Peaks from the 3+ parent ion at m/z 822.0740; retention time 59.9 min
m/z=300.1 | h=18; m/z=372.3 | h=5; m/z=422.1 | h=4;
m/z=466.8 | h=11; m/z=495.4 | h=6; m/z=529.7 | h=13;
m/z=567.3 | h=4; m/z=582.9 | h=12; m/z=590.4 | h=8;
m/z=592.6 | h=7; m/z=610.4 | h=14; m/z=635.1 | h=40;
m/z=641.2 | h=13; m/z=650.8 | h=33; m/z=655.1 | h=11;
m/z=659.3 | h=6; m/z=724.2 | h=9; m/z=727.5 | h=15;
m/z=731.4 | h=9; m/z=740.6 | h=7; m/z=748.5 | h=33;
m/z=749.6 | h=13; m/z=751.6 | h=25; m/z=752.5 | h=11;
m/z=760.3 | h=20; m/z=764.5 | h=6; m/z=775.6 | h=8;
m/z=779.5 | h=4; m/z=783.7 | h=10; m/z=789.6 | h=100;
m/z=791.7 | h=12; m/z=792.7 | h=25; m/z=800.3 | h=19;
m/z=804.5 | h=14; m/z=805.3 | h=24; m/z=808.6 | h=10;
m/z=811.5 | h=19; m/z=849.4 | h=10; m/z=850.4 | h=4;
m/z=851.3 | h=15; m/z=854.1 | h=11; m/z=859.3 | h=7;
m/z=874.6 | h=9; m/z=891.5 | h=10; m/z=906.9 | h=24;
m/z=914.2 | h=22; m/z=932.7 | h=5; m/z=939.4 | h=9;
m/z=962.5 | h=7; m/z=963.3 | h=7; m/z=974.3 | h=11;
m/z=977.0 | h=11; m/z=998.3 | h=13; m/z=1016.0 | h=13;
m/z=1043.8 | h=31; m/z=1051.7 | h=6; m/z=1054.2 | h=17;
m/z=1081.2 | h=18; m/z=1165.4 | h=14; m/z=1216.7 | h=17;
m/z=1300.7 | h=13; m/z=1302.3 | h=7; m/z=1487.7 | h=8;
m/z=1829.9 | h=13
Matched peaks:
- y(5), 635.1
- y(6) +L, 748.5
- y(7) +T, 849.4
- y(8) +L, 962.5
- y(10)^2 +SD, 582.9
- y(13) +PLL, 1487.7
- y(17)^2, 963.3
- b(9), 760.3
- b(14), 1300.7
- b(14)^2, 650.8
- b(17)^2 +SDL, 808.6
- b(18)^2 +T, 859.3
- b(19) +L, 1829.9
- y(6)-NH3, 731.4
- y(11)-H3PO4^2, 590.4
- y(14)-H3PO4^2, 775.6
- y(17)-H3PO4^2, 914.2
- y(7)-H3PO4 or b(16)^2, 751.6
- y(18)^2 or b(21)-H3PO4^2, 998.3
- precursor-H3PO4^3, 789.6
- y(6) isotope, 749.6
- y(7) isotope, 850.4
What it could be:
- GPAAATAGYGC(+57.02)PLLSDLTLS(+79.97)PVPR 90%
Modified residues: carbamidomethylation on C11 and phosphorylation on S20; Formula: C105H171N28O36PS; Theoretical neutral mass: 2463.1869 Da; Intensity explained: 45%; Bond coverage: 8 of 23; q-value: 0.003; From protein: Transcription factor Gibbin (Ahdc1, Q6PAL7); Location: 1521-1544; Organism: Mus musculus; Measured neutral mass: 2463.200 Da

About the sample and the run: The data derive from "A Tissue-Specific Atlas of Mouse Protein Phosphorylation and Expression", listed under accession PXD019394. Organism(s): Mus musculus. Recorded for this sample: run type: fraction series; material: testis; extract: phosphopeptides, SCX-IMAC enrichment; fraction: 3. Enzyme: trypsin. Note that the data were acquired on LTQ Orbitrap with CID fragmentation. MS2 resolution: low (0.5 m/z tolerance).